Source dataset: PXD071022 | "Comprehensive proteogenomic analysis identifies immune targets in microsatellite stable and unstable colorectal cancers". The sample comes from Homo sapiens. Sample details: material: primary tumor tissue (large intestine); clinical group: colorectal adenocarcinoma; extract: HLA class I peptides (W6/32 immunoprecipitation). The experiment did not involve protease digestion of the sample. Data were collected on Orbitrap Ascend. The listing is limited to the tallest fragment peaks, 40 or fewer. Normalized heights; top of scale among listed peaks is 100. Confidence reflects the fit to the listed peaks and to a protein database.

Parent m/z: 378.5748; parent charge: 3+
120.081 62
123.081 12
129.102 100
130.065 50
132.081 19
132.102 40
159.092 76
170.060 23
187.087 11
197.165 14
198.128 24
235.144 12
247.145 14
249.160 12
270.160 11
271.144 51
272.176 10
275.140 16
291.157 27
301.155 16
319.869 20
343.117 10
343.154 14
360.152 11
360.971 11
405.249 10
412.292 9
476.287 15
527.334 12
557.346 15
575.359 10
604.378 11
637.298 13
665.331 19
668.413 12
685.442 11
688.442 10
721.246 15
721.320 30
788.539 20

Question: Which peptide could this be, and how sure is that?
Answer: KYLAKVLWL
Estimated probability: 99%
Alternative assignments: n/a

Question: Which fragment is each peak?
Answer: y1 132.102, immonium W 159.092, b2-NH3 275.140, b3 405.249, int. LAKV 412.292, b4 476.287, int. KVLW 527.334, b5 604.378, b6-H2O 685.442

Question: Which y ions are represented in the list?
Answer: y1.

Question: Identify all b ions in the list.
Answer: b3, b4 and b5.

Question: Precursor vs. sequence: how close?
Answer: Against the calculated m/z of 378.5742, the error is +1.5 ppm.

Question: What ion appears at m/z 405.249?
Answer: The signal at m/z 405.249 is annotated b3: the first 3 residues (KYL), charge 1+.